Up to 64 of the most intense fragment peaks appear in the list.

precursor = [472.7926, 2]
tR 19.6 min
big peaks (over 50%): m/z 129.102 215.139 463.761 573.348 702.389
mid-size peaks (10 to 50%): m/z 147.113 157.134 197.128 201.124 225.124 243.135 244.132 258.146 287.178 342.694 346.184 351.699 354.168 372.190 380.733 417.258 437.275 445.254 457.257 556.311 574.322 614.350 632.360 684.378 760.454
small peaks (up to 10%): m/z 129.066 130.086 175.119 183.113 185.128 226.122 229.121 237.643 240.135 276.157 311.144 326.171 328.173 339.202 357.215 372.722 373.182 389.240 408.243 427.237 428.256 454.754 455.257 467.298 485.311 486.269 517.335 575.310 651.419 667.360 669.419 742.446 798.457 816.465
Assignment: ALKDKIEK (70%) / AIKDKIEK (25%)
Neutral mass: 943.571 Da
Matched peaks, taking the likeliest candidate: y1-H2O at 129.10, y1-NH3 at 130.09, y1 at 147.11, a2 at 157.13, b2 at 185.13, y2-H2O at 258.15, y2 at 276.16, internal LKD at 357.22, y6^2 at 380.73, y3 at 389.24, b4 at 428.26, y7^2 at 437.28, internal LKDK at 485.31, y4 at 517.34, y5-H2O at 614.35, y5 at 632.36, b6-H2O at 651.42, b6 at 669.42, y6-H2O at 742.45, y6 at 760.45

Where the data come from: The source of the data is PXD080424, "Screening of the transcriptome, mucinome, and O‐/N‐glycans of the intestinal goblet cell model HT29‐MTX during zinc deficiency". Source species: Homo sapiens. For digestion, trypsin was used. How were the spectra acquired? On Orbitrap Eclipse, using HCD.